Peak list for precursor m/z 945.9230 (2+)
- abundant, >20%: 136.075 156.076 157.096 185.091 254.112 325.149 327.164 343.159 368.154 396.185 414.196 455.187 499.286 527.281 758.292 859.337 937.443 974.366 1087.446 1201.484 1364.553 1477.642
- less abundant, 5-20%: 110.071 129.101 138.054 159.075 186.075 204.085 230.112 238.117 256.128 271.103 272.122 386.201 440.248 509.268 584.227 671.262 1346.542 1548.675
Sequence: SPSAAIYNIDTSSESPDH, probability 99%
Monoisotopic mass: 1889.8279 Da; Error: +1.9 ppm; Backbone bonds with an ion: 16 of 17; Neutral mass: 1889.831 Da; Stretches of unproven order: S1-P2
Identified fragments:
immonium H: 110.07
immonium Y: 136.08
y1+: 156.08
a2+: 157.10
internal SA: 159.08
b2+: 185.09
internal SAA: 230.11
internal PSA-H2O: 238.12
b3-H2O+: 254.11
internal PSA: 256.13
y2+: 271.10
b3+: 272.12
b4-H2O+: 325.15
internal PSAA: 327.16
b4+: 343.16
y3+: 368.15
a5+: 386.20
b5-H2O+: 396.19
b5+: 414.20
internal PSAAI: 440.25
y4+: 455.19
a6+: 499.29
b6-H2O+: 509.27
b6+: 527.28
y5+: 584.23
y6+: 671.26
y7+: 758.29
y8+: 859.34
y9+: 974.37
y10+: 1087.45
y11+: 1201.48
y12-H2O+: 1346.54
y12+: 1364.55
y13+: 1477.64
y14+: 1548.68

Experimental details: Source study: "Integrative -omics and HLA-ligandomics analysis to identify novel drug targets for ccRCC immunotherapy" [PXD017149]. This one is from Homo sapiens. The sample: material: tumor tissue; clinical group: clear cell renal cell carcinoma; extract: HLA class II peptides (Tü39 and L243 immunoprecipitation). Prep note: protease digestion skipped. Instrument: LTQ Orbitrap (fragmentation by HCD).